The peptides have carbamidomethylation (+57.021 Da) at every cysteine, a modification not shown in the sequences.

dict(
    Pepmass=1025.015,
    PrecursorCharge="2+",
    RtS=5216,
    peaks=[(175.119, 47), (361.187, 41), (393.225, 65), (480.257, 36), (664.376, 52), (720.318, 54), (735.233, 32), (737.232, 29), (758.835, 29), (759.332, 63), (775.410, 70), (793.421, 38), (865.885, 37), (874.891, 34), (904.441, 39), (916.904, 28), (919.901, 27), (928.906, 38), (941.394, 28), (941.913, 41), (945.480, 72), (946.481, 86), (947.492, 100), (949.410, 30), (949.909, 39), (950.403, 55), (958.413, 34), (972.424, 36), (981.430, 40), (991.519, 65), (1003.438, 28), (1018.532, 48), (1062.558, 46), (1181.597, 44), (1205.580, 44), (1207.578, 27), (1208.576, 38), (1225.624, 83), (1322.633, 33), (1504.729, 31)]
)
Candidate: NFVALADLGMLAISENNEK [good]
Mods: none
Molecular formula: C89H145N23O30S
Explained intensity: 12%
Bonds covered: 5 of 18
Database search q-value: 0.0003
Source protein: Putative tetratricopeptide repeat domain protein (PBR_1916, D8DZ11)
Protein positions: 293-311
Organism: Segatella baroniae
Observed mass: 2048.015 Da
Fragment assignments: 720.32 y6; 904.44 y8; 1205.58 y11; 1504.73 y14; 361.19 b3

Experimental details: The sample was prepared from Segatella baroniae B14. Recorded for this sample: strain: B14; material: cells; medium: M2-B. The peptides come from proteins digested with trypsin. Acquired on Q Exactive HF with HCD.